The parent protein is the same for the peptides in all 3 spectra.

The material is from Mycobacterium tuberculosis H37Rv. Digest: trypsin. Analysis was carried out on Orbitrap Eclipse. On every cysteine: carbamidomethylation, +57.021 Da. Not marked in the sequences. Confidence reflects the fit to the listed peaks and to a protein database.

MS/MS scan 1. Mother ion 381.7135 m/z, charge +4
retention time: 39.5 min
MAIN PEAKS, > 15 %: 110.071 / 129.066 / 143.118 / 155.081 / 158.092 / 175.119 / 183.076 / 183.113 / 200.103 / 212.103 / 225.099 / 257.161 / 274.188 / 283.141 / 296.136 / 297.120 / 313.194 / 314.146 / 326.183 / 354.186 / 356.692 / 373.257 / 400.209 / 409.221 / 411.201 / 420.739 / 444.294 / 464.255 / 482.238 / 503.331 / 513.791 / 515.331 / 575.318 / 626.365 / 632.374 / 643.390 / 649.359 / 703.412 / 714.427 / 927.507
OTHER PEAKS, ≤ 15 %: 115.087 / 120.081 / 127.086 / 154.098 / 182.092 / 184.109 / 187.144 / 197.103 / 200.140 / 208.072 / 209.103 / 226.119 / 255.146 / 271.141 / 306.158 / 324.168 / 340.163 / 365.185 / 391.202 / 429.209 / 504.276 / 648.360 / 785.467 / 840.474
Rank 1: QANLAVSHAESIRK
ID confidence: high
Other possibilities: nothing close
Ions assigned:
y4+: 503.331
y5+: 632.374
y6+: 703.412
y7+: 840.474
y7++: 420.739
y8+: 927.507
y8++: 464.255
y9++: 513.791
b2+: 200.103
b3+: 314.146
y3-NH3++: 200.140
b2-H2O+: 182.092
b2-NH3+: 183.076
b3-H2O+: 296.136
b3-NH3+: 297.120
b4-H2O+: 409.221
internal-VSH-H2O: 306.158
internal-VSH: 324.168
immonium H: 110.071
Further peaks fit a co-eluting peptide: GAAGTAAQAAVVR [z=3] - b2+ 129.066, y1+ 175.119, y2+ 274.188, y3+ 373.257, b6+ 429.209, y4+ 444.294, y5+ 515.331, y6+ 643.390, y7+ 714.427, y8+ 785.467

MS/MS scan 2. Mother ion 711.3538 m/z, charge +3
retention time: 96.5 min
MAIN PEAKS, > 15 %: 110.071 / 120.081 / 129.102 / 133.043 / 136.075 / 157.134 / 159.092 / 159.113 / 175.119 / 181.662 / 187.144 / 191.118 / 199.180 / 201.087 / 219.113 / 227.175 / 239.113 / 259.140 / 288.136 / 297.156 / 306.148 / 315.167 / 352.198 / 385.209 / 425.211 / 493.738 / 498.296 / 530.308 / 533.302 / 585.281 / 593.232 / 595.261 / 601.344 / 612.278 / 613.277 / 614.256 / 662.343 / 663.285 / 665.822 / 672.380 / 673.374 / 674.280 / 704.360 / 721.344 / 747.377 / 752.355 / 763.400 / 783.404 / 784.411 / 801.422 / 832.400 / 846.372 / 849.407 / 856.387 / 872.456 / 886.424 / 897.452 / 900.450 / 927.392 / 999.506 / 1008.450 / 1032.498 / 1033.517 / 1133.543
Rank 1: LIDGVWTDVTCAEAANQIR
ID confidence: high
Other possibilities: nothing close
Ions assigned:
y1+: 175.119
y4+: 530.308
y5+: 601.344
y6+: 672.380
y7+: 801.422
y8+: 872.456
y9+: 1032.498
y10+: 1133.543
b2+: 227.175
b5+: 498.296
b8+: 900.450
b9+: 999.506
y7-H2O+: 783.404
a2+: 199.180
internal-IDGV: 385.209
immonium C(cam): 133.043
immonium W: 159.092

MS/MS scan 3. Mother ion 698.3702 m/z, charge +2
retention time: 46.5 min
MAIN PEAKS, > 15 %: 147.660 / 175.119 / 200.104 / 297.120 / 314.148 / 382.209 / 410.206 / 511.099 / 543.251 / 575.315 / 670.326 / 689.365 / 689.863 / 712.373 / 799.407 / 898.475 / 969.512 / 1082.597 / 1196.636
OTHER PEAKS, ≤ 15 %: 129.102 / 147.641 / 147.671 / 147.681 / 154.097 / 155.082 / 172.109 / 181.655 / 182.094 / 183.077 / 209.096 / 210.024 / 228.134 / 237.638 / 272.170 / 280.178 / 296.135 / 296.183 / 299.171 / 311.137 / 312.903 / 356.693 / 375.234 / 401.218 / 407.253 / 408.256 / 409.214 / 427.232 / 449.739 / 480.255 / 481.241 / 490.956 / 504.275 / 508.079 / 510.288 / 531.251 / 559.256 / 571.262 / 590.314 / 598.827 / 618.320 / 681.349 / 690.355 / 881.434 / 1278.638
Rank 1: QANLAVSHAESIR
ID confidence: high
Other possibilities: nothing close
Ions assigned:
y1+: 175.119
y3+: 375.234
y4+: 504.275
y5+: 575.315
y6+: 712.373
y6++: 356.693
y7+: 799.407
y8+: 898.475
y8++: 449.739
y9+: 969.512
y10+: 1082.597
y11+: 1196.636
y11++: 598.827
b2+: 200.104
b3+: 314.148
b4+: 427.232
y8-NH3+: 881.434
y11-NH3++: 590.314
b2-H2O+: 182.094
b2-NH3+: 183.077
b3-H2O+: 296.135
b3-NH3+: 297.120
b4-H2O+: 409.214
b4-NH3+: 410.206
b5-H2O+: 480.255
b5-NH3+: 481.241
a2+: 172.109
p-H2O++: 689.365
p-NH3++: 689.863
internal-NL: 228.134
internal-ANL: 299.171

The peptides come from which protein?
Long-chain-fatty-acid--CoA ligase FadD15 (fadD15, O53521).

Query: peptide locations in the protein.
LIDGVWTDVTCAEAANQIR (38-56), QANLAVSHAESIR (546-558), QANLAVSHAESIRK (546-559).

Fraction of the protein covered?
Coverage = 33/600 residues = 6%.